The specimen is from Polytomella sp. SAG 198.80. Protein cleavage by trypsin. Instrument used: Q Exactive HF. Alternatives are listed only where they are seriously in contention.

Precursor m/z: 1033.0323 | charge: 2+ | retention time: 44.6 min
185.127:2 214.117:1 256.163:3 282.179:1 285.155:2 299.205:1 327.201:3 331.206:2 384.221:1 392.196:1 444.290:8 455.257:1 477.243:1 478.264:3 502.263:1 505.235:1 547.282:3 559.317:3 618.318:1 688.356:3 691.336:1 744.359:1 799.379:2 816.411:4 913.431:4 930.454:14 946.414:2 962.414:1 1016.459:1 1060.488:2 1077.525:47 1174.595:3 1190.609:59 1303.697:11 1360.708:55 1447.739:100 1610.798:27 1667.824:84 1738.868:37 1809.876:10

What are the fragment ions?
m/z 331.21: y3
m/z 444.29: y4
m/z 559.32: y5
m/z 688.36: y6
m/z 816.41: y7
m/z 930.45: y8
m/z 1077.53: y9
m/z 1190.61: y10
m/z 1303.70: y11
m/z 1360.71: y12
m/z 1447.74: y13
m/z 1610.80: y14
m/z 1667.82: y15
m/z 1738.87: y16
m/z 1809.88: y17
m/z 185.13: b2
m/z 256.16: b3
m/z 327.20: b4
m/z 455.26: b6
m/z 618.32: b7
m/z 799.38: y7-NH3
m/z 913.43: y8-NH3
m/z 1060.49: y9-NH3
m/z 744.36: b9-H2O
m/z 299.21: a4
m/z 214.12: internal AAA
m/z 285.16: internal AAAA

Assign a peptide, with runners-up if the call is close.
LAAAAGYSGIIFNQEDLGVR
P(correct): 99%

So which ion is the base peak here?
The m/z 1447.739 peak is y13, meaning the last 13 residues (SGIIFNQEDLGVR), charge 1+.